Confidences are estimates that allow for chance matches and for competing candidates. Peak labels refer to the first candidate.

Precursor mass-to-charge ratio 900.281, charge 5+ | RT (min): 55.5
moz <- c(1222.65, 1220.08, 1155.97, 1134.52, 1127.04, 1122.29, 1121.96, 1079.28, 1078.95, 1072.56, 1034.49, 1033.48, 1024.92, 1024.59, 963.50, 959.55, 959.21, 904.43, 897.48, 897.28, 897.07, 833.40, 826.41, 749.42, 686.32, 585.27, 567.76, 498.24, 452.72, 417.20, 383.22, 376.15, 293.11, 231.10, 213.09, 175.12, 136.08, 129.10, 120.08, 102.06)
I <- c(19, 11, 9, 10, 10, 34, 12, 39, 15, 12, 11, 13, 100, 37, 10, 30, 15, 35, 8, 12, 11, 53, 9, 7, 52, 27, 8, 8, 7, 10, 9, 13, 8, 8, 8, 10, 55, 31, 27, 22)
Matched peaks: 175.12: y1 | 383.22: y3 | 498.24: y4 | 585.27: y5 | 686.32: y6 | 833.40: y7 | 417.20: y7++ | 904.43: y8 | 452.72: y8++ | 1033.48: y9 | 1134.52: y10 | 567.76: y10++ | 749.42: b13++ | 959.21: b26+++ | 1024.59: b28+++ | 1078.95: b29+++ | 1121.96: b30+++ | 213.09: int(ET-H2O) | 231.10: int(ET) | 293.11: int(YE) | 102.06: immonium E | 120.08: immonium F | 136.08: immonium Y | 959.55: b26+++ isotope | 1024.92: b28+++ isotope | 1079.28: b29+++ isotope | 1122.29: b30+++ isotope
Peptide candidates:
1) KFSIDELPQLINVLKGEMSLVGPRPLPVYETEAFTSDAHR (confidence 0.90)
Modifications: none
Chemical formula: C203H322N52O61S
Intensity explained: 80%
Bonds covered: 13 of 39
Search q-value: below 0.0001

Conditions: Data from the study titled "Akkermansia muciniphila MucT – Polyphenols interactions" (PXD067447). The sample material stems from Akkermansia muciniphila ATCC BAA-835. Recorded for this sample: strain: MucT (ATCC BAA-835); material: cells; medium: basal medium; treatment: vehicle control; time: 21 h. Protein digestion was performed with trypsin. Note that the data were acquired on Orbitrap Exploris 480 with HCD fragmentation.